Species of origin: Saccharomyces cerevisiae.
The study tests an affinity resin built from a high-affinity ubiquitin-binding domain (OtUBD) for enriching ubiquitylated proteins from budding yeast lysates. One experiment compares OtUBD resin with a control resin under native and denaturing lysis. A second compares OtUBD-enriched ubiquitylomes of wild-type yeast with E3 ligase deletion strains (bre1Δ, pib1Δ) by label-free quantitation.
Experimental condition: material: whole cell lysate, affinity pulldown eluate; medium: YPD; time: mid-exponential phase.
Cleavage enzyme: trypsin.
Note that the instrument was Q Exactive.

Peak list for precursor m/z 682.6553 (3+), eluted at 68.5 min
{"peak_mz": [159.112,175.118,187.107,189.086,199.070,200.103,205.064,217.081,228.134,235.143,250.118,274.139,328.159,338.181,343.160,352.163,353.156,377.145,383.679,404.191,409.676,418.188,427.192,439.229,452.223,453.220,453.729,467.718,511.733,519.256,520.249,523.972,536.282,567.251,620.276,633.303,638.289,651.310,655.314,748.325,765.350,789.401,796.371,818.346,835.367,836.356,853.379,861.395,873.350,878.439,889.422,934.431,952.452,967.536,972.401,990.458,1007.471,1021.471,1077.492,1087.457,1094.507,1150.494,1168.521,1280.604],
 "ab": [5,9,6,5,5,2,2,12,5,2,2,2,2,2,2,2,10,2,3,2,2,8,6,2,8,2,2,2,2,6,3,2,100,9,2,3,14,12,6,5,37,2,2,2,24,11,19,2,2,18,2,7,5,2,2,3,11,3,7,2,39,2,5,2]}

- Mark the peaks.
  175.12 y1 +R, 338.18 y2 +Y, 439.23 y3 +T, 536.28 y4 +P, 651.31 y5 +D, 765.35 y6 +N, 878.44 y7 +L, 1007.47 y8 +E, 1094.51 y9 +S, 1280.60 y11 +SV, 353.16 b3 +TNH, 452.22 b4 +V, 567.25 b5 +D, 638.29 b6 +A, 383.68 b7++ +Q, 853.38 b8 +S, 427.19 b8++, 952.45 b9 +V, 520.25 b10++ +S, 1168.52 b11 +E, 519.26 y4-NH3, 633.30 y5-H2O, 990.46 y8-NH3, 1077.49 y9-NH3, 199.07 b2-NH3, 620.28 b6-H2O, 835.37 b8-H2O, 836.36 b8-NH3, 418.19 b8-H2O++, 934.43 b9-H2O, 467.72 b9-H2O++, 1021.47 b10-H2O, 511.73 b10-NH3++, 159.11 int SV-CO, 187.11 int SV, 189.09 int SE-CO, 200.10 int AQ, 217.08 int SE, 228.13 int LN, 274.14 int SVS, 343.16 int LND, 352.16 int HVD

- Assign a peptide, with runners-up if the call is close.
  1. TNHVDAQSVSELNDPTYR 99%

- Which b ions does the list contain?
  b3, b4, b5, b6, b7, b8, b9, b10 and b11.

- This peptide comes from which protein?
  Protein ECM3 (ECM3, Q99252), residues 271 to 288.